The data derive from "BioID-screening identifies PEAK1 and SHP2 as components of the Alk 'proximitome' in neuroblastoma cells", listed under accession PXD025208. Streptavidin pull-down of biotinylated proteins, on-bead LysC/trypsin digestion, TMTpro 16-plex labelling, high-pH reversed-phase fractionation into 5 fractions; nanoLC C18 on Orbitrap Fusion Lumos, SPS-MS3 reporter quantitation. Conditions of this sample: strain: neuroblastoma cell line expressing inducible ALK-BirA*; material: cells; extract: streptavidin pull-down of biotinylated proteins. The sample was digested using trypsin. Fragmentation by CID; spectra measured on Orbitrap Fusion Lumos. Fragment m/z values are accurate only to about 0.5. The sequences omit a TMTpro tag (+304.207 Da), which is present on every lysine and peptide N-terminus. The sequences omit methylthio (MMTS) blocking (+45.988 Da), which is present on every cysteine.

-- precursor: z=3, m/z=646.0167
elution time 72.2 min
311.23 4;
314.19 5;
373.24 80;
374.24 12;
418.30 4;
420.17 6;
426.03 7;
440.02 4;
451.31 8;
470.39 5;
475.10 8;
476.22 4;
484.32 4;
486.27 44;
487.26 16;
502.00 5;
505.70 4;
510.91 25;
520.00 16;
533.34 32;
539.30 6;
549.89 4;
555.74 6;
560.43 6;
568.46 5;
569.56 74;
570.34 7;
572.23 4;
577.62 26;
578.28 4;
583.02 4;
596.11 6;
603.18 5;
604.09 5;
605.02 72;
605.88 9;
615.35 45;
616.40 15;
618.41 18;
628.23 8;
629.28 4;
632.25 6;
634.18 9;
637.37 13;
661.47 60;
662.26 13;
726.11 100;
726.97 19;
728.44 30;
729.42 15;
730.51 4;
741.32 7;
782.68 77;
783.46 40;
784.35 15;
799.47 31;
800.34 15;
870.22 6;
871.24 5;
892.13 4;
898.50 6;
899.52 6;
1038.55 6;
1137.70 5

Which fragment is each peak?
373.24 y3+
486.27 y4+
615.35 y5+
728.44 y6+
799.47 y7+
898.50 y8+
577.62 y11++
1038.55 b7+
1137.70 b8+
569.56 b8++
605.02 b9++
661.47 b10++
726.11 b11++
782.68 b12++
510.91 b7-H2O++
539.30 a2+
520.00 b7++ or y10-H2O++
374.24 y3+ isotope
487.26 y4+ isotope
616.40 y5+ isotope
729.42 y6+ isotope
800.34 y7+ isotope

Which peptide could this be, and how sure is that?
FDSEPSAVALELPTR
Posterior probability: 0.99

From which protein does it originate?
Protein SON (SON, P18583), residues 158 to 172.

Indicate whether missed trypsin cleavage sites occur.
The peptide contains none.

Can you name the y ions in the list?
y3, y4, y5, y6, y7, y8 and y11.